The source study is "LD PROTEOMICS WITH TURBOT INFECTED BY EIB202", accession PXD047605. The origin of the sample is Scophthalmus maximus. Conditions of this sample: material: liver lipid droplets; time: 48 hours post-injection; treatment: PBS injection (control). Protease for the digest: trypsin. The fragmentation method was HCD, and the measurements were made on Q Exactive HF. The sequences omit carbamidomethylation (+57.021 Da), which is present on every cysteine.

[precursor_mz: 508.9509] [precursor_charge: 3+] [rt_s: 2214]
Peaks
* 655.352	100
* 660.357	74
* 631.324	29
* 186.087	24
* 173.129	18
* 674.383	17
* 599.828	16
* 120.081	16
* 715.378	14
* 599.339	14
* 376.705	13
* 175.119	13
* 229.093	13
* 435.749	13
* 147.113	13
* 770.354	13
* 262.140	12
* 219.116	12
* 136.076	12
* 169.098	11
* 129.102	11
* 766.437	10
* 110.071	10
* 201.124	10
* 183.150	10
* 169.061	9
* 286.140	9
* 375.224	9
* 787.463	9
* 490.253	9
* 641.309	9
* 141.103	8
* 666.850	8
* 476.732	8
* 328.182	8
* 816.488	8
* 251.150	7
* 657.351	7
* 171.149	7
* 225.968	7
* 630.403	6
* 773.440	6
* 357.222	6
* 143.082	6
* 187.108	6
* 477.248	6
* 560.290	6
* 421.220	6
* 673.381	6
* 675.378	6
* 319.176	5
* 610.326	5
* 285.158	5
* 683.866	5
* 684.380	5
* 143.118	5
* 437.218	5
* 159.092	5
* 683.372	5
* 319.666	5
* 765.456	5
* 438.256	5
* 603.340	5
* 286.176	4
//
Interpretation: SLRPSNPLGIDIDK
How sure: 0.99
Chemical formula: C66H113N19O22; Explained intensity: 44%; Cleavages seen: 10 of 13; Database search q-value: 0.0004; Measured neutral mass: 1523.831 Da; Cleavage: one end was not made by the enzyme; Stretches of unproven order: S1-L2, P4-N6
Interpreted peaks: 129.10: y1-H2O | 147.11: y1 | 173.13: a2 | 201.12: b2 | 262.14: y2 | 286.14: int. GID | 319.18: b6-H2O^2+ | 319.67: b6-NH3^2+ | 328.18: b6^2+ | 357.22: b3 | 375.22: y3 | 376.71: b7^2+ | 435.75: y8^2+ | 490.25: y4 | 603.34: y5 | 655.35: b6 | 660.36: y6 | 773.44: y7